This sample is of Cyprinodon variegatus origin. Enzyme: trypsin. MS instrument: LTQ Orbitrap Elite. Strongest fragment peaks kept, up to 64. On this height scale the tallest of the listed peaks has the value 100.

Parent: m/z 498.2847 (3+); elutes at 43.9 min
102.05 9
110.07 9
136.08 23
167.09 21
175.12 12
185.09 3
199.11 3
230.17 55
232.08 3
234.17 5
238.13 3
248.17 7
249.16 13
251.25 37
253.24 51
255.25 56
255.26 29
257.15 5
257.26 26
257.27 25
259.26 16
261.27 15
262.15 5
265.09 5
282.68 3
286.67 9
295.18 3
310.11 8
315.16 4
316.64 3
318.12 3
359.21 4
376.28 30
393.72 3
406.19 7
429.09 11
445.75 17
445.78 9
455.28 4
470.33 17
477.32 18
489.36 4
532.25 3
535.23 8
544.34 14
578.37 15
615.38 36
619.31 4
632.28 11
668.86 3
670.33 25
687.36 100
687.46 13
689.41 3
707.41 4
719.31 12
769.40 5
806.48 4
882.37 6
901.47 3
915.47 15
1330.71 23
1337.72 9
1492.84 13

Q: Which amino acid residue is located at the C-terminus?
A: That is lysine (K).

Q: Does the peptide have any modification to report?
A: Yes. What should be reported: a TMT 6/10/11-plex tag on the N-terminus and a TMT 6/10/11-plex tag on K9.

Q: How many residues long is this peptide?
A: A total of 9 residues.

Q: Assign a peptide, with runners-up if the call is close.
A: {"[TMT6plex]-RGEDVETTK[TMT6plex]": 0.99}

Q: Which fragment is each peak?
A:
102.05  immonium E
230.17  whole tag
286.67  b3(2+)
376.28  y1
393.72  b5(2+)
477.32  y2
544.34  a3
578.37  y3
670.33  b4-17
687.36  b4
689.41  y4-18
707.41  y4
769.40  b5-17
806.48  y5
915.47  b6
1492.84  parent

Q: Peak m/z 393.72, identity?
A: m/z 393.72 represents b5(2+), namely the first 5 residues (RGEDV), charge 2+.

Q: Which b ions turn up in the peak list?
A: b3, b4, b5 and b6.

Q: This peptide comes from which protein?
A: Endothelial differentiation-related factor 1 (A0A3Q2D9X5), residues 37 to 45; it is shared, with other genes numbering 1.

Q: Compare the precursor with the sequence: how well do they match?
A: Against the calculated m/z of 498.2839, the error is +1.6 ppm.